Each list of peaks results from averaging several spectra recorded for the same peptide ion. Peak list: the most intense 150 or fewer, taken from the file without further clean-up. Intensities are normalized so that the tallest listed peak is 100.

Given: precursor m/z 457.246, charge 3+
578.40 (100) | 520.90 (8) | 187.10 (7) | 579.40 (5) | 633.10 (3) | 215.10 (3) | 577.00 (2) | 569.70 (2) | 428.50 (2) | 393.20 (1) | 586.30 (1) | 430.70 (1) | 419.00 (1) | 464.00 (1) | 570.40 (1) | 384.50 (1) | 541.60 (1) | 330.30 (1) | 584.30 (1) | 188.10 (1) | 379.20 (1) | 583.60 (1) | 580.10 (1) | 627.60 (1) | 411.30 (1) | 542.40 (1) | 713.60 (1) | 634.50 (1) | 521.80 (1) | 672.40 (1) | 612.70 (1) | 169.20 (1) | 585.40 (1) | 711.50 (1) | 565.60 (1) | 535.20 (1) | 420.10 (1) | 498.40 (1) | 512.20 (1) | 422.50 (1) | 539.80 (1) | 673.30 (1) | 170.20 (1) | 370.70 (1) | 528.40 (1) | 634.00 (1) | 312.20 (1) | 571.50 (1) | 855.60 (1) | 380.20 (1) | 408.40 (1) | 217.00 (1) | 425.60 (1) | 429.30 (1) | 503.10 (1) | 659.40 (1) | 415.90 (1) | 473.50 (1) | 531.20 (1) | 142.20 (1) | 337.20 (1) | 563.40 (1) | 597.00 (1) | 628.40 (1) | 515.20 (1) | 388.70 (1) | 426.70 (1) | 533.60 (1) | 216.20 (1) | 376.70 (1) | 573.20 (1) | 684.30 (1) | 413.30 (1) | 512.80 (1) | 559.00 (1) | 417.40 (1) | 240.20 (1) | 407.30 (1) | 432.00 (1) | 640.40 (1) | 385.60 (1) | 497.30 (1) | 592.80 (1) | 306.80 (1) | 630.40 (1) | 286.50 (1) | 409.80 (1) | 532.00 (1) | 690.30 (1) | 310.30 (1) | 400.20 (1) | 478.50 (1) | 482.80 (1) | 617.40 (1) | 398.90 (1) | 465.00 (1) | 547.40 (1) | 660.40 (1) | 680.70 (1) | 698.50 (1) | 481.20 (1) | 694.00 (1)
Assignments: 520.90 y9++, 578.40 y10++ +D, 215.10 b2 +DV, 577.00 b10++, 187.10 a2
Assignment: DVDNAPVWVRAK, 90%
Calculated monoisotopic mass: 1368.7150 Da | Share of listed intensity explained: 73% | Protein match: Saccharopine dehydrogenase [NAD(+), L-lysine-forming] (lys3, Q09694) | Protein's organism: Schizosaccharomyces pombe

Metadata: Sampled organism(s): Schizosaccharomyces pombe. How were the ions fragmented? By CID. Fragment m/z values are accurate only to about 0.5.